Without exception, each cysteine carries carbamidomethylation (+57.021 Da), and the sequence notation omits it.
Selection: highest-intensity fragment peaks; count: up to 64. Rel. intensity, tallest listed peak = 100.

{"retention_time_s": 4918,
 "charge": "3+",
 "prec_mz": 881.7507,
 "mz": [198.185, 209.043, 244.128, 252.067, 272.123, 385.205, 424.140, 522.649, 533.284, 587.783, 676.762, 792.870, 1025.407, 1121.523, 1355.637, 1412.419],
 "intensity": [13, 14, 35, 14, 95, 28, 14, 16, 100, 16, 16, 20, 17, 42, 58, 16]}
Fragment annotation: 533.284 = y4, 1121.523 = y9, 1355.637 = y11 +PH, 792.870 = y14^2+ +SAA, 272.123 = b3 +DGV, 385.205 = b4 +I, 244.128 = a3
Candidates: {"DGVILGPYEDSAAPHPTQFDPNFR": "90%"}
Mods: none
Elemental formula: C119H171N31O38
Mass error: -3.7 ppm
Intensity explained: 74%
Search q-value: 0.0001
Protein match: Putative pentaheme cytochrome c (NITMOv2_3598, A0A0K2GGB1)
Protein positions: 148-171
Precursor neutral mass: 2642.230 Da

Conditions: This one is from Nitrospira moscoviensis. Sample details: run type: fraction series; strain: M-1; genome: NZ_CP011801.1; material: cells; medium: NOB mineral salts medium with nitrite; setting: membrane bioreactor, steady state; extract: soluble protein fraction, high pH reversed-phase fractionated; fraction: high pH fraction 4. Proteins were proteolysed with trypsin. Spectra were acquired on Q Exactive.